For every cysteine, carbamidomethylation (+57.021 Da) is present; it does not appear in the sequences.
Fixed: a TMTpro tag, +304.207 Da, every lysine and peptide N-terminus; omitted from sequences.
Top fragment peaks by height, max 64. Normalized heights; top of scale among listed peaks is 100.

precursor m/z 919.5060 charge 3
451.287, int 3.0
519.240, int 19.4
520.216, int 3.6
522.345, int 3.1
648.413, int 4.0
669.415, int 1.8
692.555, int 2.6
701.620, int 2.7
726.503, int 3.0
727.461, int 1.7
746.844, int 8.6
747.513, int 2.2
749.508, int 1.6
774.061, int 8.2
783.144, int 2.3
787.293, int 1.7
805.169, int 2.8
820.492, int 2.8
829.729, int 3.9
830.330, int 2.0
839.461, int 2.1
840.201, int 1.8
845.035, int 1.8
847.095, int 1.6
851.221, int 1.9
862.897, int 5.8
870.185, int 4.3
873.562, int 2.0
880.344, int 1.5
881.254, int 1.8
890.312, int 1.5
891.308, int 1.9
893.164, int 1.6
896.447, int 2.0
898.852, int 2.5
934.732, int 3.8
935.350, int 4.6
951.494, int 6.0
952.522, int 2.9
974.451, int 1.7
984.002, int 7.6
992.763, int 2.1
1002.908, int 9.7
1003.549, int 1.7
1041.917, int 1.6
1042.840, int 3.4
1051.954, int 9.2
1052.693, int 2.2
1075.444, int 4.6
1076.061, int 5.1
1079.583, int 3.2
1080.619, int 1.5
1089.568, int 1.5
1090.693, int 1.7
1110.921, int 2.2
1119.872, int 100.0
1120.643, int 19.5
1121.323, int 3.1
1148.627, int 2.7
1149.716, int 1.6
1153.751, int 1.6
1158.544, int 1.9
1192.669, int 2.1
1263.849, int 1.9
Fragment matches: 519.240 y5+ | 951.494 y6+ | 1079.583 y7+ | 1192.669 y8+ | 648.413 b3+ | 727.461 b4-H2O+
Peptide matches:
1. MVIPGGIDVNTYLQKPSQGM | 85%
Chemical formula: C110[13C]14H204N26[15N]4O35S2; Monoisotopic mass: 2755.4898 Da; Matched intensity: 11%; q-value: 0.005; Source protein: Dihydropyrimidinase-related protein 1 (CRMP1, Q14194); Residues: 64-83; Termini: one end was not made by the enzyme

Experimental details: The material is from Homo sapiens. Sample conditions: material: retina (macular punch inferior to fovea); mixed in multiplex: post-mortem interval 12 h and 18 h, 7 donors; fraction: high pH fraction 33% acetonitrile. The proteins were cleaved with trypsin. Instrument = Orbitrap Eclipse; fragmentation = CID.